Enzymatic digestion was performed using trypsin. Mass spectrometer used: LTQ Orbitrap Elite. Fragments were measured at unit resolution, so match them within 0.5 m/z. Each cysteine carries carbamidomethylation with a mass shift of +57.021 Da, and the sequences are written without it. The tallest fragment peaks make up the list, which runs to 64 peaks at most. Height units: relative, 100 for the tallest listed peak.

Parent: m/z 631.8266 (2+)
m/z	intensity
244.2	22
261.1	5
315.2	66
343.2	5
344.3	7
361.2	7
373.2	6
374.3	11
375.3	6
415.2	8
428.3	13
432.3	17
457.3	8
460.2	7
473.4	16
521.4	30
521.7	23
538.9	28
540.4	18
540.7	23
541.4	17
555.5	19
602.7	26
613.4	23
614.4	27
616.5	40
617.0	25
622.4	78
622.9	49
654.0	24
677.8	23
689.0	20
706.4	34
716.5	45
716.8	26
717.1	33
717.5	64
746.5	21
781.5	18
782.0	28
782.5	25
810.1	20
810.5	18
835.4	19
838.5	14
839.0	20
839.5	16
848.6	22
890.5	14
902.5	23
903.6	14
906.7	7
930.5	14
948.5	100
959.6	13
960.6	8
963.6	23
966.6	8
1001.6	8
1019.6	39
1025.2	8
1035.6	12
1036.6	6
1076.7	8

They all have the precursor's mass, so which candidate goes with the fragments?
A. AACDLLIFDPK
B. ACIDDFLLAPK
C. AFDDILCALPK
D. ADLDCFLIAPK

Option D: ADLDCFLIAPK.

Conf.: 99%
Assignments: 948.5 [b8], 622.4 [parent-18^2], 315.2 [y3], 1019.6 [b9], 538.9 [y9^2], 963.6 [y8], 848.6 [y7], 244.2 [y2], 835.4 [b7], 930.5 [b8-18], 428.3 [y4], 1001.6 [b9-18], 1076.7 [y9], 415.2 [b4]